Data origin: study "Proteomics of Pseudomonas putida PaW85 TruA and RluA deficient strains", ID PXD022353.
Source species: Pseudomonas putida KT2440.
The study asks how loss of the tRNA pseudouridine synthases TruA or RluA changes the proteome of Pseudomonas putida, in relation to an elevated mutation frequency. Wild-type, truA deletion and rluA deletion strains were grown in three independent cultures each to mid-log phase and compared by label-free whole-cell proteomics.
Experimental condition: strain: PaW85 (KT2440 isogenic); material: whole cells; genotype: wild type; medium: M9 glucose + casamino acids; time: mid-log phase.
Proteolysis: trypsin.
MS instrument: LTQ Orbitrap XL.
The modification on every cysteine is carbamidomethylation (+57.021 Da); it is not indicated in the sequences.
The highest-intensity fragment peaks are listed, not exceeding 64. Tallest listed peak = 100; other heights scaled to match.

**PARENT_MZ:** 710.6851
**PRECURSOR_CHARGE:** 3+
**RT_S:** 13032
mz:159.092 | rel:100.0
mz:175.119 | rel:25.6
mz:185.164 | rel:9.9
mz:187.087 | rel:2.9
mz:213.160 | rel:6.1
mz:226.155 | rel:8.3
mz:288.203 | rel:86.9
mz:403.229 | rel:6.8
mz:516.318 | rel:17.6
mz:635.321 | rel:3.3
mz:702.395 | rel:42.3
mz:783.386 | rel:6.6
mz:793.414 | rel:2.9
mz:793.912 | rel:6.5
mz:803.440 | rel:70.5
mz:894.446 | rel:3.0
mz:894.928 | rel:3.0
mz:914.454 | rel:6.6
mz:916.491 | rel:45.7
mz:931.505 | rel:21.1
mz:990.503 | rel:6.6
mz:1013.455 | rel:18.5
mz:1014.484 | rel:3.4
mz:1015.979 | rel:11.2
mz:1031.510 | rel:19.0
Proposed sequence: VGWDSPKQDWQTWLDLR, 0.99
Error: +0.2 ppm; Explained intensity: 78%; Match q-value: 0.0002; Protein's organism: Pseudomonas putida; Stretches of unproven order: G2-W3, D4-S5, P6-D9
Labelled peaks: immonium W 159.092, y2 288.203, y6 803.440, y5 702.395, y1 175.119, y7 931.505, b9 1013.455, y4 516.318, y16++ 1015.979, internal PK 226.155, y3 403.229, y14++ 894.446, y12++ 793.414